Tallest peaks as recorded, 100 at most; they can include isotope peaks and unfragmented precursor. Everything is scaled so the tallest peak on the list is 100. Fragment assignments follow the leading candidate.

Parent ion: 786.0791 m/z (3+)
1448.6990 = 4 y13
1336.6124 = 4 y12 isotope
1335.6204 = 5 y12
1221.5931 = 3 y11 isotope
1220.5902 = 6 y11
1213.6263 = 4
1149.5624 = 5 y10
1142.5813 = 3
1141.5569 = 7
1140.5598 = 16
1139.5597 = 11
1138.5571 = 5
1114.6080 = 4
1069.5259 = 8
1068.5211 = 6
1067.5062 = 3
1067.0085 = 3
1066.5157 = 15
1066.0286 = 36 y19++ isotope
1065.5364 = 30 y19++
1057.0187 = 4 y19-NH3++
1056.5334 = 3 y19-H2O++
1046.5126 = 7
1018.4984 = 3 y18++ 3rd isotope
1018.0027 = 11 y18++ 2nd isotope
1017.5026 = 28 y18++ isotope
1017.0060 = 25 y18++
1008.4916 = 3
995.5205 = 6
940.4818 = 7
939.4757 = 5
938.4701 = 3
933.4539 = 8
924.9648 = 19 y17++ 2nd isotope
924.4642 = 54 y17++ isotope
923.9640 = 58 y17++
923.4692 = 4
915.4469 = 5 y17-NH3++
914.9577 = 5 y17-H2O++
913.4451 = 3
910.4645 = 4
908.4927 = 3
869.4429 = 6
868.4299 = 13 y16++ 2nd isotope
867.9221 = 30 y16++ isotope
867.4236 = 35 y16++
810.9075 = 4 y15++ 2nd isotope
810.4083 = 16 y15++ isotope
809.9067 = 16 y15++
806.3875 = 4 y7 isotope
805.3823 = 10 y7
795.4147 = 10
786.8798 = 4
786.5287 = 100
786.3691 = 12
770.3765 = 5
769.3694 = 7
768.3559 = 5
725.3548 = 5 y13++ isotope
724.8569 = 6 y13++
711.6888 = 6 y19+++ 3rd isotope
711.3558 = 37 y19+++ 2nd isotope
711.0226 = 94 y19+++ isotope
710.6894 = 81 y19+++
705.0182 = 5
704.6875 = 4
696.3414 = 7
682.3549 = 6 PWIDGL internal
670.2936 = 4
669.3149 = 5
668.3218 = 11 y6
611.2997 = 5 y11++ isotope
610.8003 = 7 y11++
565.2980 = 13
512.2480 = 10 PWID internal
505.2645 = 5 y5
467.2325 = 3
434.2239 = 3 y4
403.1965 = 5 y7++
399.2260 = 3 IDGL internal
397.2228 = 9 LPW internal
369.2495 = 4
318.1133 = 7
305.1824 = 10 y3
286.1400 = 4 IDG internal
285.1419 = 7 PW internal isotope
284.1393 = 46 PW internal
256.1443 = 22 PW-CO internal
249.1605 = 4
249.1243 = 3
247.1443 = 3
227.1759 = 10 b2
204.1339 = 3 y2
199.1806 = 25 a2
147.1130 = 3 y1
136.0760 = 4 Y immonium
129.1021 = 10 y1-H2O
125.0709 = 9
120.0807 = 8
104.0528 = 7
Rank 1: LLPWIDGLLDASEKHYAETGK 0.99
Modified residues: none; Elemental formula: C108H166N26O33; Calculated monoisotopic mass: 2355.2111 Da; Precursor mass error: +1.9 ppm; Matched intensity: 70%; Cleavages seen: 16 of 20; Organism: Cellulophaga lytica; Observed mass: 2355.215 Da; Stretches of unproven order: G7-L8, S12-K14

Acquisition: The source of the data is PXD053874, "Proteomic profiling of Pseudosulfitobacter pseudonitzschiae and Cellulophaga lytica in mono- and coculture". Species in the dataset: Cellulophaga lytica and Pseudosulfitobacter pseudonitzschiae. Sample details: material: cells from agar colonies; medium: RMAR agar (1.2% agar). Enzyme used for proteolysis: trypsin. Measured on Orbitrap Exploris 480 (HCD).